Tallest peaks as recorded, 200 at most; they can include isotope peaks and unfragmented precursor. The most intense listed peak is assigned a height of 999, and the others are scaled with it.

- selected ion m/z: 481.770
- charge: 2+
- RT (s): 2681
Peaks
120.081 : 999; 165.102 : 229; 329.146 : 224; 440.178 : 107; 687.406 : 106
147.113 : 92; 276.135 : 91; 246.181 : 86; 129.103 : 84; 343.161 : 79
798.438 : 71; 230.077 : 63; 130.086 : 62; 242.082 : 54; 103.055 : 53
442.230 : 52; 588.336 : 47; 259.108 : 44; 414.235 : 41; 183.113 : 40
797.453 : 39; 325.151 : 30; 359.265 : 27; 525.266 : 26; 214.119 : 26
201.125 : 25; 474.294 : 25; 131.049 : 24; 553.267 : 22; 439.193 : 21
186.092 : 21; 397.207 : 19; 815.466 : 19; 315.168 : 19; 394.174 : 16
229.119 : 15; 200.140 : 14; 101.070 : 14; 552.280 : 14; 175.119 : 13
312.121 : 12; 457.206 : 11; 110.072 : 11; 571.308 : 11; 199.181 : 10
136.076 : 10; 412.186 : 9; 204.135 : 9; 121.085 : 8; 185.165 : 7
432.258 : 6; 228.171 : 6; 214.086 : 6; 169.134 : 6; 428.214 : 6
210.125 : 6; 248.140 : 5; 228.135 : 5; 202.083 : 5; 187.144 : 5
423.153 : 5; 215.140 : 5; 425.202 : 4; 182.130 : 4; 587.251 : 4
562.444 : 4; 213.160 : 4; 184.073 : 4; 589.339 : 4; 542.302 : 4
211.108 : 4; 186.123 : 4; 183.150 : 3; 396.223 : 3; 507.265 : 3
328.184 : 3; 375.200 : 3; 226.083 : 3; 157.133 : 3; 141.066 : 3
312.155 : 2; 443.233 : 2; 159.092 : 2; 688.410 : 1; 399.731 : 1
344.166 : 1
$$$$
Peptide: FQVNDIVK
Estimated confidence: 0.99
Modifications: none
Chemical formula: C44H71N11O13
Calculated monoisotopic mass: 961.5233 Da
Measured neutral mass: 961.525 Da
Residues whose order the peaks leave open: none
Interpreted peaks:
imm. Q	101.070
imm. F	120.081
imm. F+i	121.085
y1-H2O	129.103
y1-NH3	130.086
y1	147.113
int IV-CO	185.165
int VN-CO	186.123
int QV-CO	200.140
int DI-CO	201.125
int ND-CO	202.083
int IV	213.160
int VN	214.119
int QV	228.135
y2-H2O	228.171
int DI	229.119
int ND	230.077
y2	246.181
a2	248.140
b2-NH3	259.108
b2	276.135
int DIV	328.184
int VND	329.146
int NDI	343.161
int NDI+i	344.166
y3	359.265
b3	375.200
int VNDI	442.230
int VNDI+i	443.233
int QVND	457.206
y4	474.294
y5-NH3	571.308
b5-NH3	587.251
y5	588.336
y5+i	589.339
y6	687.406
y6+i	688.410
y7-H2O	797.453
y7-NH3	798.438
y7	815.466

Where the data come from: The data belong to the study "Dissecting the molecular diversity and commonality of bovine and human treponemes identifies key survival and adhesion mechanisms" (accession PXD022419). Conditions of this sample: material: cell pellet. The proteins had been digested by trypsin. Instrument = Q Exactive.